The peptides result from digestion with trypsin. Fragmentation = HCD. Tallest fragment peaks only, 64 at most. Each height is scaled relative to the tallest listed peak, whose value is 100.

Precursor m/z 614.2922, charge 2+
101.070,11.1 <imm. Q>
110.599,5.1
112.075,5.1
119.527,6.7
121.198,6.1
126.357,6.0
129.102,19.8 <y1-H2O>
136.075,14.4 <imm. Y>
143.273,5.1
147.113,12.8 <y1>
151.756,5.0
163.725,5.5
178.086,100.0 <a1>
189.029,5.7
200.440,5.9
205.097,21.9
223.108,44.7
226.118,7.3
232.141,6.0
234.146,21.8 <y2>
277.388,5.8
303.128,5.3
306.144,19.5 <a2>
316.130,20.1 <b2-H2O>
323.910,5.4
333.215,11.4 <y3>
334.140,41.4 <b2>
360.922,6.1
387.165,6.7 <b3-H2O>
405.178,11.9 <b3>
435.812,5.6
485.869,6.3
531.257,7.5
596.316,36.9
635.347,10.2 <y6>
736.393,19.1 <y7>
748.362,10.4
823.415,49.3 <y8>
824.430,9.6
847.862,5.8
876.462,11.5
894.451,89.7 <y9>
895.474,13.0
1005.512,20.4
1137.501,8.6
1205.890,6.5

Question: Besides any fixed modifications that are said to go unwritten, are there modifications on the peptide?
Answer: Yes, it has acetylation on the N-terminus.

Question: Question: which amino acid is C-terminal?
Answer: Lysine, i.e. K.

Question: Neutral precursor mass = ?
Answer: It comes to 1226.570 Da, via (m/z − 1.00728) × 2.

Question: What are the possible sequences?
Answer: [+42.0106]-YQASTSNTVSK
Est. probability: 0.90
Other possibilities: none found

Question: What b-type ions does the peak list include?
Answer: b2 and b3.

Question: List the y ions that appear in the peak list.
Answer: y1, y2, y3, y6, y7, y8 and y9.

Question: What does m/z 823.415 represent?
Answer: m/z 823.415 is assigned as y8, that is, the last 8 residues (STSNTVSK), charge 1+.

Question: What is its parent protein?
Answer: Caveolae-associated protein 2 (CAVIN2, O95810), residues 103 to 113.